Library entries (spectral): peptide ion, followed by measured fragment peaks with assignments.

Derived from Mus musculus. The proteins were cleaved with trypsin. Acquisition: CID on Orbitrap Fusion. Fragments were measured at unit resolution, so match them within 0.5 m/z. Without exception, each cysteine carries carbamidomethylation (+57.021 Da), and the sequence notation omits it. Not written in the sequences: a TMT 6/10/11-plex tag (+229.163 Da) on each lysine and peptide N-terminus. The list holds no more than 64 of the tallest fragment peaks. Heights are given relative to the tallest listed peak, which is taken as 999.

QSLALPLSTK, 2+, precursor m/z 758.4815
358.34	225	b_1
376.48	231	y_1
506.43	109	?
558.42	240	b_3
564.40	195	y_3
629.54	619	b_4
630.57	142	b_4 M+1
634.60	121	?
677.59	243	y_4
682.49	122	?
687.54	365	?
688.31	137	?
698.72	113	?
709.88	142	?
711.27	145	?
717.10	203	?
724.07	198	?
725.32	257	?
727.27	252	?
728.00	117	?
730.01	147	?
731.56	181	?
733.76	111	?
735.10	204	?
736.50	142	?
737.73	353	?
738.82	132	?
739.59	175	?
740.47	322	?
741.39	298	?
742.51	844	b_5
743.46	531	b_5 M+1
745.20	153	?
746.95	599	?
748.21	107	?
749.24	150	?
750.18	207	?
752.51	153	?
774.54	999	y_5
775.55	523	y_5 M+1
795.83	145	?
798.89	215	?
808.80	138	?
812.30	180	?
817.68	405	?
837.18	135	?
840.39	178	?
841.51	158	?
844.55	108	?
846.00	674	?
874.57	251	?
882.22	147	?
886.64	316	?
887.72	227	y_6
896.01	258	?
935.57	129	?
958.62	171	y_7
959.60	263	?
1059.66	145	?
1158.75	205	y_9
1358.78	135	?
1359.91	115	?
1360.82	194	?
1361.85	235	?
Confidence: 0.99

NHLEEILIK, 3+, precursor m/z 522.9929
248.18	61	?
342.37	50	?
362.35	57	?
376.40	479	y_1
377.36	51	y_1 M+1
390.97	49	?
426.70	392	b_5(2+)
427.31	145	?
455.44	64	?
456.48	39	?
457.62	44	?
459.98	167	?
466.56	38	?
467.66	41	?
469.40	260	?
478.07	76	?
481.54	38	?
482.68	61	?
483.52	999	b_6(2+)
485.10	45	?
486.75	68	?
488.38	52	?
489.45	534	y_2
490.41	116	y_2 M+1
491.40	94	?
492.67	82	?
497.92	41	?
498.97	42	?
500.57	70	?
501.70	78	?
502.61	116	?
503.49	42	?
504.37	98	?
505.35	275	?
506.49	87	?
507.38	137	?
508.62	303	?
509.87	84	?
510.95	92	?
511.98	81	?
513.06	68	?
513.81	142	?
514.41	105	?
516.68	151	?
531.35	55	?
539.98	789	b_7(2+)
554.64	74	?
557.64	45	?
560.22	126	?
561.20	44	?
562.31	47	?
563.39	40	?
580.91	47	?
586.03	172	?
590.69	132	?
595.74	80	?
596.65	399	b_8(2+)
602.59	288	y_3
603.66	64	y_3 M+1
630.69	37	?
632.52	45	?
653.73	39	?
706.61	47	?
715.54	77	y_4
Confidence: 0.98